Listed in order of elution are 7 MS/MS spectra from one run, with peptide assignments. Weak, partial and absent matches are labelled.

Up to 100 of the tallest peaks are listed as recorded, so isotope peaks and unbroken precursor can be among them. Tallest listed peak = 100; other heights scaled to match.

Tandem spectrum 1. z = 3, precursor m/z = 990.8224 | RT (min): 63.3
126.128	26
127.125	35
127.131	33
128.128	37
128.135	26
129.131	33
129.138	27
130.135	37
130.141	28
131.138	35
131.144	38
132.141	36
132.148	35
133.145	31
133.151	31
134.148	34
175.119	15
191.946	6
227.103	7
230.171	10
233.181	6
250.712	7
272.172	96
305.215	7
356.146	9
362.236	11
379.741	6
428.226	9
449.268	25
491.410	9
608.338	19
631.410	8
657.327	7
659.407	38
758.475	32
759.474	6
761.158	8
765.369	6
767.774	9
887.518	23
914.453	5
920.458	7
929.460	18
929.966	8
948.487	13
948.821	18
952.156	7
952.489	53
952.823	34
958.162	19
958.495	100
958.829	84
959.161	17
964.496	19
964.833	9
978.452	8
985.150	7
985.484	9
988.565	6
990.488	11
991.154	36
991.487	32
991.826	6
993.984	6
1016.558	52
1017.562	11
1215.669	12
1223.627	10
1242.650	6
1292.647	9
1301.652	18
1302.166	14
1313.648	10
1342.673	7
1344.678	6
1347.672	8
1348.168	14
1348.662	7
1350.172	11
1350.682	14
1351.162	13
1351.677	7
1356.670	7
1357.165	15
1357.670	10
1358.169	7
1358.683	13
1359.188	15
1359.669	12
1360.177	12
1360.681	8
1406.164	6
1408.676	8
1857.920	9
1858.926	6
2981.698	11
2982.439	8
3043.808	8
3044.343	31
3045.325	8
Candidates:
1) (+304.21)-GSPIVQEPEEASEPK(+304.21)EESS(+79.97)PR	very likely
2) (+304.21)-GSPIVQEPEEASEPK(+304.21)EES(+79.97)SPR	long shot
The doubt is over which residue is modified.
Marked peaks under the best match:
  175.119 y1
  272.172 y2
  1313.648 y8
  657.327 y8 2+
  765.369 y10 2+
  978.452 y14 2+
  362.236 b1
  449.268 b2
  659.407 b4
  758.475 b5
  1350.172 b19 2+
  428.226 y4-H3PO4
  1215.669 y8-H3PO4
  608.338 y8-H3PO4 2+
  1857.920 y14-H3PO4
  929.460 y14-H3PO4 2+
  993.984 y15-H3PO4 2+
  631.410 a4
  958.162 parent-H3PO4 3+
  985.150 parent-NH3 3+
  356.146 internal EPE
  305.215 tag ion
  126.128 tag reporter
  127.125 tag reporter
  127.131 tag reporter
  128.128 tag reporter
  128.135 tag reporter
  129.131 tag reporter
  129.138 tag reporter
  130.135 tag reporter
  130.141 tag reporter
  131.138 tag reporter
  131.144 tag reporter
  132.141 tag reporter
  132.148 tag reporter
  133.145 tag reporter
  133.151 tag reporter
  134.148 tag reporter
  759.474 b5 isotope
  929.966 y14-H3PO4 2+ isotope
  985.484 parent-NH3 3+ isotope
  1350.682 b19 2+ isotope
  1858.926 y14-H3PO4 isotope

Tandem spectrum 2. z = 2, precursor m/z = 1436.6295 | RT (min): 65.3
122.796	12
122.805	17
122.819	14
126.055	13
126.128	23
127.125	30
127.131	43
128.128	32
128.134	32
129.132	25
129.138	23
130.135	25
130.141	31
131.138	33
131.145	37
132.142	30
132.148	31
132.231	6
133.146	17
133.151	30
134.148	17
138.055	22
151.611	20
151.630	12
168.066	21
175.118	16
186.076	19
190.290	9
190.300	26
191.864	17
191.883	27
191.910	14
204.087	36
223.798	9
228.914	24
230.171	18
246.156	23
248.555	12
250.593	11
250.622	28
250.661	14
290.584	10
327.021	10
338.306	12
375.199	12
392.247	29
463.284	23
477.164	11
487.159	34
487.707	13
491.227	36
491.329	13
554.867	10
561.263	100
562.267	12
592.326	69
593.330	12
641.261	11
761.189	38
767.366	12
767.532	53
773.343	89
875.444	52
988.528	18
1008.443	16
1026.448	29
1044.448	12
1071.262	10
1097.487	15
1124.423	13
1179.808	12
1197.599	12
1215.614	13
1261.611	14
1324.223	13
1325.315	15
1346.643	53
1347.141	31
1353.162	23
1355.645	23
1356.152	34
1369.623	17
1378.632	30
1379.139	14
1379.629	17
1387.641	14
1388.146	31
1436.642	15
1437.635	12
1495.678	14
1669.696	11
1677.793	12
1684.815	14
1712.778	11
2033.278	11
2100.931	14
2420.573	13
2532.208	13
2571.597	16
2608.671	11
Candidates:
1) (+304.21)-SAEPADLM(+15.99)GSPTAEAPSS(+79.97)PDGEEAR	very likely
Marked peaks:
  175.118 y1
  246.156 y2
  375.199 y3
  561.263 y5
  773.343 y7
  1124.423 y10
  392.247 b1
  463.284 b2
  592.326 b3
  875.444 b6
  988.528 b7
  1677.793 b14
  1026.448 y10-H3PO4
  1097.487 y11-H3PO4
  1495.678 y15-H3PO4
  1215.614 b10-CH4SO
  1261.611 b10-H2O
  1387.641 parent-H3PO4 2+
  126.128 tag reporter
  127.125 tag reporter
  127.131 tag reporter
  128.128 tag reporter
  128.134 tag reporter
  129.132 tag reporter
  129.138 tag reporter
  130.135 tag reporter
  130.141 tag reporter
  131.138 tag reporter
  131.145 tag reporter
  132.142 tag reporter
  132.148 tag reporter
  133.146 tag reporter
  133.151 tag reporter
  134.148 tag reporter
  562.267 y5 isotope
  593.330 b3 isotope
  1388.146 parent-H3PO4 2+ isotope

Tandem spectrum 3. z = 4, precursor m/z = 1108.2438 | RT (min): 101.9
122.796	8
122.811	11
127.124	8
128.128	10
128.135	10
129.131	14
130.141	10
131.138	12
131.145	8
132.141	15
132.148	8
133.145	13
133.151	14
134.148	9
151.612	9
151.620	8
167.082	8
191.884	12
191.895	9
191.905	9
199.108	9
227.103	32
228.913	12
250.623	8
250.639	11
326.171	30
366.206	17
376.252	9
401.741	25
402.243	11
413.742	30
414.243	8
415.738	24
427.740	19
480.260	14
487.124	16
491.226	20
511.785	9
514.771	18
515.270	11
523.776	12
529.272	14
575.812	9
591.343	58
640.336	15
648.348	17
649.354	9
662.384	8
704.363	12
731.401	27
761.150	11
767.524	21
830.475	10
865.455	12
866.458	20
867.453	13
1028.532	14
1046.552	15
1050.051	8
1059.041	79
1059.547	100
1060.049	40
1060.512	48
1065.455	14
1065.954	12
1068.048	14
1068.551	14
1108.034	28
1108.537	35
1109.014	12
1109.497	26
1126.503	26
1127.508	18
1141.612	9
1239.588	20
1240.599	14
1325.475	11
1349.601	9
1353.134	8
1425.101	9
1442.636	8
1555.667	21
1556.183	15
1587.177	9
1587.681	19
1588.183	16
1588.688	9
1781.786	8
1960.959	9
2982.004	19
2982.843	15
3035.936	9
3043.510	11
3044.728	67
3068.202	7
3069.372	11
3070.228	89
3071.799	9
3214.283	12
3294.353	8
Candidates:
1) (+304.21)-AQSAS(+79.97)VESIPEVLEEC(+57.02)TSPADHSDSASVHDM(+15.99)DYVNPR	very likely
Marked peaks:
  648.348 y5
  1587.177 y28 2+
  376.252 b1
  591.343 b3
  662.384 b4
  1781.786 y16-CH4SO
  731.401 b5-H3PO4
  830.475 b6-H3PO4
  1046.552 b8-H3PO4
  1126.503 b8-H2O
  1239.588 b9-H2O
  127.124 tag reporter
  128.128 tag reporter
  128.135 tag reporter
  129.131 tag reporter
  130.141 tag reporter
  131.138 tag reporter
  131.145 tag reporter
  132.141 tag reporter
  132.148 tag reporter
  133.145 tag reporter
  133.151 tag reporter
  134.148 tag reporter
  649.354 y5 isotope
  1127.508 b8-H2O isotope
  1240.599 b9-H2O isotope
  1587.681 y28 2+ isotope
  1588.183 y28 2+ 2nd isotope
  1588.688 y28 2+ 3rd isotope

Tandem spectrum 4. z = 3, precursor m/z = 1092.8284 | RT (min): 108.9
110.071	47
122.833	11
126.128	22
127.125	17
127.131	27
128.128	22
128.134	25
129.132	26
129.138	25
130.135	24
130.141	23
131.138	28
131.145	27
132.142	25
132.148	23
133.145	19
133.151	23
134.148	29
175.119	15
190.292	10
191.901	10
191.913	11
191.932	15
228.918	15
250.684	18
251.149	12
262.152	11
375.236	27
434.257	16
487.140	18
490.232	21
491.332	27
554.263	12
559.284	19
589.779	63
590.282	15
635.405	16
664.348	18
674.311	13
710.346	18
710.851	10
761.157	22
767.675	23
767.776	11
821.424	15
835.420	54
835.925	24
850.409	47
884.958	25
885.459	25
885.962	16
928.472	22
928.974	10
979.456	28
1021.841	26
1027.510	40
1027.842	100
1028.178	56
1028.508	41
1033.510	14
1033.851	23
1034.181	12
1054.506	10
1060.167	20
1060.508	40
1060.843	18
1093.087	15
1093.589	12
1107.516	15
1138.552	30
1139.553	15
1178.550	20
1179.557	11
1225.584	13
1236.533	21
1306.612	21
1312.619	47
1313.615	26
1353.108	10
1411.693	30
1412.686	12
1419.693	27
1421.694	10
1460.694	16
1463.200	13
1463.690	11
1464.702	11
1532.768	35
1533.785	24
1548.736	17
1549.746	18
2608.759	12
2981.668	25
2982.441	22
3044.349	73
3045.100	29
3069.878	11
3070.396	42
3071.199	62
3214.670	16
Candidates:
1) (+304.21)-ETEGEEQAQLLHVSSPNLAS(+79.97)DS(+79.97)DLSR	very likely
2) (+304.21)-ETEGEEQAQLLHVSS(+79.97)PNLASDS(+79.97)DLSR	long shot
The doubt is over which residue is modified.
Marked peaks under the best match:
  175.119 y1
  262.152 y2
  375.236 y3
  434.257 b1
  664.348 b3
  850.409 b5
  979.456 b6
  1107.516 b7
  1178.550 b8
  1306.612 b9
  1419.693 b10
  1532.768 b11
  835.420 b12 2+
  884.958 b13 2+
  928.472 b14 2+
  559.284 y5-H3PO4
  674.311 y6-H3PO4
  1236.533 y11-H3PO4
  1060.167 parent-H3PO4 3+
  110.071 imm H
  126.128 tag reporter
  127.125 tag reporter
  127.131 tag reporter
  128.128 tag reporter
  128.134 tag reporter
  129.132 tag reporter
  129.138 tag reporter
  130.135 tag reporter
  130.141 tag reporter
  131.138 tag reporter
  131.145 tag reporter
  132.142 tag reporter
  132.148 tag reporter
  133.145 tag reporter
  133.151 tag reporter
  134.148 tag reporter
  835.925 b12 2+ isotope
  885.459 b13 2+ isotope
  885.962 b13 2+ 2nd isotope
  928.974 b14 2+ isotope
  1060.508 parent-H3PO4 3+ isotope
  1060.843 parent-H3PO4 3+ 2nd isotope
  1179.557 b8 isotope
  1533.785 b11 isotope

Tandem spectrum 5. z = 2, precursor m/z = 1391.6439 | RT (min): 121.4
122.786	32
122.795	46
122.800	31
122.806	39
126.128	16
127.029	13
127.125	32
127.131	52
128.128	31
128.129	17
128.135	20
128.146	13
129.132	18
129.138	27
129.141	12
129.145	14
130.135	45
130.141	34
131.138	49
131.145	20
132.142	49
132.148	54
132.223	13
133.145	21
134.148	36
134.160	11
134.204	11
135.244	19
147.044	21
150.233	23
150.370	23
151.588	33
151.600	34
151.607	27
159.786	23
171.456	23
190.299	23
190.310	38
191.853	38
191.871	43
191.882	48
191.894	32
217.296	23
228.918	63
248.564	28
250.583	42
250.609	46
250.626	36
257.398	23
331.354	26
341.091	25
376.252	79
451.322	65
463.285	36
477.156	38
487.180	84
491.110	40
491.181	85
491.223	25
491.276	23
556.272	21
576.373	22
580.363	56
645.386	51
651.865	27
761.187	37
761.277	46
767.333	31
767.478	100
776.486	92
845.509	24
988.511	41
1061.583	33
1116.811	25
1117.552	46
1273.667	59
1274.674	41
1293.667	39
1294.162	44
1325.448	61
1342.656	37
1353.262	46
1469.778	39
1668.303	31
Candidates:
1) (+304.21)-ASLS(+79.97)PMDEPVPDSES(+79.97)PVEK(+304.21)	near certain
Marked peaks:
  451.322 y1
  580.363 y2
  776.486 y4
  376.252 b1
  463.285 b2
  576.373 b3
  845.509 y5-H3PO4
  1061.583 y7-H3PO4
  1273.667 y9-H3PO4
  1469.778 y11-H3PO4
  645.386 b4-H3PO4
  988.511 b7-H3PO4
  1117.552 b8-H3PO4
  1342.656 parent-H3PO4 2+
  126.128 tag reporter
  127.125 tag reporter
  127.131 tag reporter
  128.128 tag reporter
  128.129 tag reporter
  128.135 tag reporter
  129.132 tag reporter
  129.138 tag reporter
  129.141 tag reporter
  129.145 tag reporter
  130.135 tag reporter
  130.141 tag reporter
  131.138 tag reporter
  131.145 tag reporter
  132.142 tag reporter
  132.148 tag reporter
  133.145 tag reporter
  134.148 tag reporter
  134.160 tag reporter
  1274.674 y9-H3PO4 isotope

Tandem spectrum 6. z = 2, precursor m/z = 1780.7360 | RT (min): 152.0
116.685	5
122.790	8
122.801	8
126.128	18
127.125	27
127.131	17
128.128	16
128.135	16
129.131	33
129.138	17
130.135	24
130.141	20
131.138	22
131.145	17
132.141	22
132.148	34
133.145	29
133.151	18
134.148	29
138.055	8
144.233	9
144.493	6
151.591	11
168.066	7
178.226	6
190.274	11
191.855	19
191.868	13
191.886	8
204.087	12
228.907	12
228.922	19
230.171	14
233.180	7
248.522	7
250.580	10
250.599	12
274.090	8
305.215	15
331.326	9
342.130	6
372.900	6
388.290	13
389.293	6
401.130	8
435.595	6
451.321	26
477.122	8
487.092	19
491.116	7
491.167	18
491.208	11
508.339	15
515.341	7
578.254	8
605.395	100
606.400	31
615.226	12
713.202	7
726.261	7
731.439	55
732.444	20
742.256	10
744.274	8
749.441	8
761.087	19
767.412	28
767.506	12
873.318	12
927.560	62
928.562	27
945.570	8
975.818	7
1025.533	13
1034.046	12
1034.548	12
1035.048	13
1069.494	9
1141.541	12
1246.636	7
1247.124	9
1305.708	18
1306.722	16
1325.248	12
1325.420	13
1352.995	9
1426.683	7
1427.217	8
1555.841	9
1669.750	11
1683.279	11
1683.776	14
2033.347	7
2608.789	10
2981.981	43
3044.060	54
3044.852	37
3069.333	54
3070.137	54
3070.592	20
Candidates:
1) (+42.01)-ASESDT(+79.97)EEFYDAPEDVHLGTGYPVGS(+79.97)PGK(+304.21)	toss-up
2) (+42.01)-ASES(+79.97)DTEEFYDAPEDVHLGTGYPVGS(+79.97)PGK(+304.21)	long shot
3) (+42.01)-AS(+79.97)ESDTEEFYDAPEDVHLGTGYPVGS(+79.97)PGK(+304.21)	long shot
The doubt is over which residue is modified.
Marked peaks under the best match:
  451.321 y1
  508.339 y2
  605.395 y3
  1025.533 y7
  713.202 b6
  731.439 y5-H3PO4
  927.560 y7-H3PO4
  1305.708 y11-H3PO4
  1555.841 y13-H3PO4
  1034.046 y18-H3PO4 2+
  1246.636 y21-H3PO4 2+
  615.226 b6-H3PO4
  744.274 b7-H3PO4
  873.318 b8-H3PO4
  342.130 internal PED
  578.254 internal PEDVH
  305.215 tag ion
  126.128 tag reporter
  127.125 tag reporter
  127.131 tag reporter
  128.128 tag reporter
  128.135 tag reporter
  129.131 tag reporter
  129.138 tag reporter
  130.135 tag reporter
  130.141 tag reporter
  131.138 tag reporter
  131.145 tag reporter
  132.141 tag reporter
  132.148 tag reporter
  133.145 tag reporter
  133.151 tag reporter
  134.148 tag reporter
  606.400 y3 isotope
  732.444 y5-H3PO4 isotope
  928.562 y7-H3PO4 isotope
  1034.548 y18-H3PO4 2+ isotope
  1035.048 y18-H3PO4 2+ 2nd isotope
  1306.722 y11-H3PO4 isotope

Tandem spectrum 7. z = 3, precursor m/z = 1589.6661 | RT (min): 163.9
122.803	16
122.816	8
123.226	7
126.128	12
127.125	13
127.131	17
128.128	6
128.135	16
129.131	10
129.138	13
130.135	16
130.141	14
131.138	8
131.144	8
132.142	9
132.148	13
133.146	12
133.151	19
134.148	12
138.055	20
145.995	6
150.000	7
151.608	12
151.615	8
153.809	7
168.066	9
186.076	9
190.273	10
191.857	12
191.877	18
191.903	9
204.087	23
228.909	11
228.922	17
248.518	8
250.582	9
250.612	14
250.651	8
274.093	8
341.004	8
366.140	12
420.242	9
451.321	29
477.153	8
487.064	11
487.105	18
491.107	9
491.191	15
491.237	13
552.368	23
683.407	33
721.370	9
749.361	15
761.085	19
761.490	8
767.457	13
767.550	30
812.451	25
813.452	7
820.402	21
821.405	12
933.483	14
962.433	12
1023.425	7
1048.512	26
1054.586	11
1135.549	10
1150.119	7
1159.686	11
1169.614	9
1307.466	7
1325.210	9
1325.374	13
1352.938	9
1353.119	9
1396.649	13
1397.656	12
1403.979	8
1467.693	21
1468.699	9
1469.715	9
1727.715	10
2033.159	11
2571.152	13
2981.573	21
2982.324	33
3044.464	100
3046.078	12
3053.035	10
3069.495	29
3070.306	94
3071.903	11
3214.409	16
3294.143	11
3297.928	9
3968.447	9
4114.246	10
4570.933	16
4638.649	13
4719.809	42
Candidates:
1) (+304.21)-DAEEALDSFGGAPLDNS(+79.97)ADDADADGPGDS(+79.97)GDGEDELEMTK(+304.21)	very likely
Marked peaks:
  451.321 y1
  552.368 y2
  683.407 y3
  812.451 y4
  1054.586 y6
  1169.614 y7
  420.242 b1
  749.361 b4
  820.402 b5
  933.483 b6
  1048.512 b7
  1135.549 b8
  1396.649 b11
  1467.693 b12
  721.370 a4
  126.128 tag reporter
  127.125 tag reporter
  127.131 tag reporter
  128.128 tag reporter
  128.135 tag reporter
  129.131 tag reporter
  129.138 tag reporter
  130.135 tag reporter
  130.141 tag reporter
  131.138 tag reporter
  131.144 tag reporter
  132.142 tag reporter
  132.148 tag reporter
  133.146 tag reporter
  133.151 tag reporter
  134.148 tag reporter
  813.452 y4 isotope
  821.405 b5 isotope
  1397.656 b11 isotope
  1468.699 b12 isotope

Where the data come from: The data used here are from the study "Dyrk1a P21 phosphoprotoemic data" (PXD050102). The sample comes from Mus musculus. Conditions of this sample: material: whole brain; time: postnatal day 21; extract: phosphopeptide immunoaffinity enrichment. Protein cleavage by trypsin. Run on Orbitrap Fusion, fragmented with HCD.